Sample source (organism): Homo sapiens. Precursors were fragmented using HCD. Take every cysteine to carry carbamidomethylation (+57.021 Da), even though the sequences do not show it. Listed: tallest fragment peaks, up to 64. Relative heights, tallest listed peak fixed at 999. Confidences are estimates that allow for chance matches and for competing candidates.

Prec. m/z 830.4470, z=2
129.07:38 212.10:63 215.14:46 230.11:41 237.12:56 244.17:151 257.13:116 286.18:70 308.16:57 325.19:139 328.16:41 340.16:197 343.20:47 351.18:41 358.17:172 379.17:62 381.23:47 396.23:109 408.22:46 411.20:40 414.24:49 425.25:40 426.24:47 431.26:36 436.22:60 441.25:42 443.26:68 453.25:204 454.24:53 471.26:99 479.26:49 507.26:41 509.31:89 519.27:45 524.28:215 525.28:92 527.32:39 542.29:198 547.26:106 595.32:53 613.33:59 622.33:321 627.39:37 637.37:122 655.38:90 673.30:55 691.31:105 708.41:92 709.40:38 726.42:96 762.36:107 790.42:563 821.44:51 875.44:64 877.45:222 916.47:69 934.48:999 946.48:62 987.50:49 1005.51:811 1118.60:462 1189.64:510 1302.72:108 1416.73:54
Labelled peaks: b2 (129.07); QT-H2O internal (212.10); TL internal (215.14); QT internal (230.11); y2 (244.17); b3 (257.13); TLA internal (286.18); QTL-H2O internal (325.19); b4-H2O (340.16); QTL internal (343.20); b4 (358.17); PSGH internal (379.17); y3 (381.23); AQTL internal (414.24); a5 (443.26); b5-H2O (453.25); b5-NH3 (454.24); b5 (471.26); b6-H2O (524.28); y5 (525.28); b6 (542.29); PAPSGH internal (547.26); y13²⁺ (595.32); y6 (622.33); a7 (627.39); b7-H2O (637.37); b7 (655.38); b8-H2O (708.41); b8 (726.42); y8 (790.42); precursor-H2O²⁺ (821.44); y9 (877.45); y10-H2O (916.47); y10 (934.48); y11-H2O (987.50); y11 (1005.51); y12 (1118.60); y13 (1189.64); y14 (1302.72); b16 (1416.73)
Leading candidate: GAQTLALAGSPAPSGHPK, probability 99%
Formula: C72H118N22O23
Monoisotopic mass: 1658.8740 Da
Explained intensity: 84%
Measured neutral mass: 1658.879 Da